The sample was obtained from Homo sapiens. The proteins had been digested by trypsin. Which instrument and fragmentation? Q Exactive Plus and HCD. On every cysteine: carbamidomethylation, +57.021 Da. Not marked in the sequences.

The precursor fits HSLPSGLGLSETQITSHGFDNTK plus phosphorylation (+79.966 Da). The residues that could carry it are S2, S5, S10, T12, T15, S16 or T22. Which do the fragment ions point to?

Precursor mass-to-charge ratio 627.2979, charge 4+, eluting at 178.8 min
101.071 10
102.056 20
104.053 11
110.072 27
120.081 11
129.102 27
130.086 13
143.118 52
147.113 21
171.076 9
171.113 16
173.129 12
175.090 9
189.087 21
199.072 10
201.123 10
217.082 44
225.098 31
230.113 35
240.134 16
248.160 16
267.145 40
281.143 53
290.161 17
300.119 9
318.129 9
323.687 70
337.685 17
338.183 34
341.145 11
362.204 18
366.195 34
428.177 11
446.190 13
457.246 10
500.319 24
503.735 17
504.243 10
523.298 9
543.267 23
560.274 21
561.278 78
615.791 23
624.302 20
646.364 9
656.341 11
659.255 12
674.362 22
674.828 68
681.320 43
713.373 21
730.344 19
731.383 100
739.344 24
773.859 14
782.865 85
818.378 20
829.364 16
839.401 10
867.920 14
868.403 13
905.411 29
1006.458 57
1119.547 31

Modification site S5, peptide HSLPS[Phospho]GLGLSETQITSHGFDNTK. Agreement with b2 at 225.098 and b3 at 338.183 is found for S5 but not for S2. Agreement with y14^2 at 782.865, b8 at 829.364 and y16^2 at 867.920 is found for S5 but not for S10. The assignment to S5 agrees with y12^2 at 674.828, y13^2 at 739.344 and y14^2 at 782.865, while the assignment to T12 does not.

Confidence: 0.98
Assigned peaks:
- 101.071: imm Q
- 102.056: imm E
- 110.072: imm H
- 120.081: imm F
- 129.102: y1-H2O
- 130.086: y1-NH3
- 143.118: int. GL-CO
- 147.113: y1
- 171.076: int. TS-H2O
- 171.113: int. GL
- 173.129: int. SL-CO
- 189.087: int. TS
- 199.072: int. SE-H2O
- 201.123: int. SL
- 217.082: int. SE
- 225.098: b2
- 230.113: y4-H2O^2
- 248.160: y2
- 281.143: b6-H3PO4^2
- 300.119: int. SET-H2O
- 318.129: int. SET
- 337.685: b7-H3PO4^2
- 338.183: b3
- 362.204: y3
- 366.195: b8-H3PO4^2
- 446.190: int. SETQ
- 503.735: y9^2
- 560.274: y10^2
- 561.278: b6-H3PO4
- 615.791: y11-NH3^2
- 624.302: y5
- 659.255: b6
- 674.362: b7-H3PO4
- 674.828: y12^2
- 681.320: y6
- 730.344: y13-H2O^2
- 731.383: b8-H3PO4
- 739.344: y13^2
- 773.859: y14-H2O^2
- 782.865: y14^2
- 818.378: y7
- 829.364: b8
- 839.401: y15^2
- 867.920: y16^2
- 905.411: y8
- 1006.458: y9
- 1119.547: y10